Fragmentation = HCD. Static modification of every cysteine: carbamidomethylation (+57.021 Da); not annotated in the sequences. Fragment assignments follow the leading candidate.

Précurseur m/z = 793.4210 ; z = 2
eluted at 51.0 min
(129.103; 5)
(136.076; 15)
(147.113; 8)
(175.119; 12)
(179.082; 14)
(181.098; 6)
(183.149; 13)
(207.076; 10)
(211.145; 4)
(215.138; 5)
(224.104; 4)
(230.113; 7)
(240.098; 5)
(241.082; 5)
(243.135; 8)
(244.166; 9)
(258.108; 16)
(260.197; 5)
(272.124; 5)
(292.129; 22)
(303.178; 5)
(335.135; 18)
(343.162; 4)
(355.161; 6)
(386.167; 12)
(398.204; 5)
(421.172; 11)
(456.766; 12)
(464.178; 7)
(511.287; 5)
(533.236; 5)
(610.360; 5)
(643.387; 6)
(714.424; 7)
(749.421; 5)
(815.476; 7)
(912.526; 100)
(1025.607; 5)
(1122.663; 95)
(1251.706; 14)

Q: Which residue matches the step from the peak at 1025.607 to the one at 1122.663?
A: Difference 97.056, in line with proline (P) (residue mass 97.053).

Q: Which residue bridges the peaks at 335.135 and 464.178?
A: A gap of 129.043 fits glutamate (E), residue mass 129.043.

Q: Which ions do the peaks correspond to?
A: Imm-Y 136.076, y1 175.119, a1 179.082, PI-CO internal 183.149, b1 207.076, PI internal 211.145, QE-CO internal 230.113, QE-H2O internal 240.098, QE internal 258.108, y2 303.178, b2 335.135, QEP internal 355.161, PTAQ internal 398.204, y8²⁺ 456.766, b3 464.178, PTAQL internal 511.287, PTAQLV internal 610.360, y5 643.387, y6 714.424, y7 815.476, y8 912.526, y9 1025.607, y10 1122.663, y11 1251.706

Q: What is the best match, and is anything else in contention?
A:
- [Carbamyl]-YQEPIPTAQLVQR, probability 99%

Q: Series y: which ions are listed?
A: y1, y2, y5, y6, y7, y8, y9, y10 and y11.

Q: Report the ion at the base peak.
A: The signal at m/z 912.526 corresponds to y8, namely the last 8 residues (PTAQLVQR), charge 1+.